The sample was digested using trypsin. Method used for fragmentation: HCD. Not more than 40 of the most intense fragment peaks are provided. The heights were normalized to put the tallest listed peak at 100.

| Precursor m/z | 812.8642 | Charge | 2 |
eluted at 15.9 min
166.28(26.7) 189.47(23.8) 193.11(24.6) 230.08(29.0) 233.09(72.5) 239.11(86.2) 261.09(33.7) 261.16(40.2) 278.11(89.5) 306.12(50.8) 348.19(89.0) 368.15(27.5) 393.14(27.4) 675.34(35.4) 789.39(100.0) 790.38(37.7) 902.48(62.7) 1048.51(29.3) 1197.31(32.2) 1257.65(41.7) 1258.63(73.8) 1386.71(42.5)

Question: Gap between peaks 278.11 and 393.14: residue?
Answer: The step is 115.03; aspartate (D) has residue mass 115.03 and matches it.

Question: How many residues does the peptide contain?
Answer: It has 14 residues.

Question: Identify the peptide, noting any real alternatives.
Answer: YNDDSQINNNVSNK
How sure: very high, 99%

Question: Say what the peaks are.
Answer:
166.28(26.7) [unknown] 189.47(23.8) [unknown] 193.11(24.6) [unknown] 230.08(29.0) [internal ND] 233.09(72.5) [unknown] 239.11(86.2) [unknown] 261.09(33.7) [b2-NH3] 261.16(40.2) [y2] 278.11(89.5) [b2] 306.12(50.8) [unknown] 348.19(89.0) [y3] 368.15(27.5) [unknown] 393.14(27.4) [b3] 675.34(35.4) [y6] 789.39(100.0) [y7] 790.38(37.7) [unknown] 902.48(62.7) [y8] 1048.51(29.3) [unknown] 1197.31(32.2) [unknown] 1257.65(41.7) [unknown] 1258.63(73.8) [unknown] 1386.71(42.5) [unknown]

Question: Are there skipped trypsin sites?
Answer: None.

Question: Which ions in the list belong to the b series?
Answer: b2 and b3.

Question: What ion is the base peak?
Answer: Identity of m/z 789.39: y7 - the last 7 residues (NNNVSNK), charge 1+.

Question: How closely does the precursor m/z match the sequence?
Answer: Calculation gives m/z 812.8635, hence an error of +0.8 ppm.